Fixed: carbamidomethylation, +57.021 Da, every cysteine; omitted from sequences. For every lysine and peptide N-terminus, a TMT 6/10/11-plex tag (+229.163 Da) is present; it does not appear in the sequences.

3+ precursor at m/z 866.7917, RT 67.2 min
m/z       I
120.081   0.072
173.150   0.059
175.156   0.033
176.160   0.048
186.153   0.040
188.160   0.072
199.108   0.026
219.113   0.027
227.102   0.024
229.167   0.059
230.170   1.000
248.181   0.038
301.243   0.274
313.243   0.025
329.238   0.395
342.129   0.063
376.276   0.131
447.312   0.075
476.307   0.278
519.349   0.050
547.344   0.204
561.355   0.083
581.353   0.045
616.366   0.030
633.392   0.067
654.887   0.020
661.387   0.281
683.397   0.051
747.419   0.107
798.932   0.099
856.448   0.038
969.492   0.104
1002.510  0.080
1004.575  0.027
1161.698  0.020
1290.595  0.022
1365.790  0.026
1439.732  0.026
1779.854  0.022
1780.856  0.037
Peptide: VFANPEDCAGFGKGENAK
Est. probability: 99%
Formula: C106[13C]12H183N26[15N]3O34S
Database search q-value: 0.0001
Protein match: Microsomal glutathione S-transferase 1 (Mgst1, Q91VS7)
Protein's organism: Mus musculus
Precursor neutral mass: 2597.353 Da
Order not shown by the fragments: P5-E6, C8-A9, G12-K13, G14-E15
Explained peaks:
120.08	F immonium
199.11	int PE-CO
219.11	int FA
227.10	int PE
230.17	tag ion
301.24	a1
329.24	b1
342.13	int PED
376.28	y1
447.31	y2
476.31	b2
519.35	a3
547.34	b3
561.36	y3
581.35	y7++
633.39	a4
654.89	y8++
661.39	b4
683.40	y9++
747.42	y5
798.93	y11++
856.45	y12++
969.49	y14++
1002.51	b7
1161.70	y7
1290.60	b10
1365.79	y9

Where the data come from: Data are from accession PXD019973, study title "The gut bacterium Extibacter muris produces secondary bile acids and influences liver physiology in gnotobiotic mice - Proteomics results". The sample was taken from Mus musculus. Conditions of this sample: material: liver. Protein digestion was performed with trypsin. Which instrument? Q Exactive HF.